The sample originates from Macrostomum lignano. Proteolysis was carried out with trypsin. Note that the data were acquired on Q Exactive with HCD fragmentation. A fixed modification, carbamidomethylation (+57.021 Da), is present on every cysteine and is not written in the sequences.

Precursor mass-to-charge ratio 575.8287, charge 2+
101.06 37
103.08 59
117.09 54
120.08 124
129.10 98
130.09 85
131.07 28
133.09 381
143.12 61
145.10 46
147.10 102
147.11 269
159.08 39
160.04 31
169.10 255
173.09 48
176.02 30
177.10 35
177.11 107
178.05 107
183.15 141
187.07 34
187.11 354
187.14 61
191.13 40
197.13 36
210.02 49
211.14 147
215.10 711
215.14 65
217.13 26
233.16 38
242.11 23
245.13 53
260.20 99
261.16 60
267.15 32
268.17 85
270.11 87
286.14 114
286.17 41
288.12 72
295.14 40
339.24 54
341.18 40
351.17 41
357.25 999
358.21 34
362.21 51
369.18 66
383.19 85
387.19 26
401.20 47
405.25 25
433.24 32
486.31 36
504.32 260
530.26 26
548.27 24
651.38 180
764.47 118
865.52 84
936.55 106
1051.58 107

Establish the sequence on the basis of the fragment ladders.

Since the precursor at m/z 575.8287 has charge 2+, its neutral mass is 1149.643 Da.

From a start of water plus a proton (19.018), the y ions read from the C-terminal end:
y1 147.11: +128.09 = K
y2 260.20: +113.09 = L/I
y3 357.25: +97.05 = P
y4 504.32: +147.07 = F
y5 651.38: +147.06 = F
y6 764.47: +113.09 = L/I
y7 865.52: +101.05 = T
y8 936.55: +71.03 = A
y9 1051.58: +115.03 = D
Last y ion to MH+: 99.07 = V

With a proton (1.007) as the starting point, the b ladder from the N-terminus reads:
b2 215.10: +214.09 = a gap (could be D + V, in either order)
b3 286.14: +71.04 = A
b4 387.19: +101.05 = T

VDATLFFPLK matches; calculated mass 1149.643 Da. Caveat: nothing in these steps tells L from I.

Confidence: almost certain
Labelled peaks: 357.25 = y3, 215.10 = b2, 187.11 = a2, 147.11 = y1, 504.32 = y4, 651.38 = y5, 211.14 = internal PL, 183.15 = internal PL-CO, 120.08 = F immonium, 764.47 = y6, 286.14 = b3, 1051.58 = y9, 936.55 = y8, 260.20 = y2, 129.10 = y1-H2O, 270.11 = internal DAT-H2O, 268.17 = internal ATL-H2O, 130.09 = y1-NH3, 865.52 = y7, 288.12 = internal DAT, 369.18 = b4-H2O, 215.14 = internal TL, 187.14 = internal TL-CO, 261.16 = internal LF, 339.24 = y3-H2O, 245.13 = internal FP, 362.21 = internal TLF, 173.09 = internal AT, 401.20 = internal DATL, 145.10 = internal AT-CO, 286.17 = internal ATL, 295.14 = internal FF, 159.08 = internal DA-CO, 233.16 = internal LF-CO, 197.13 = internal TL-H2O, 486.31 = y4-H2O, 187.07 = internal DA, 358.21 = internal FPL, 433.24 = internal ATLF, 267.15 = internal FF-CO, 387.19 = b4, 217.13 = internal FP-CO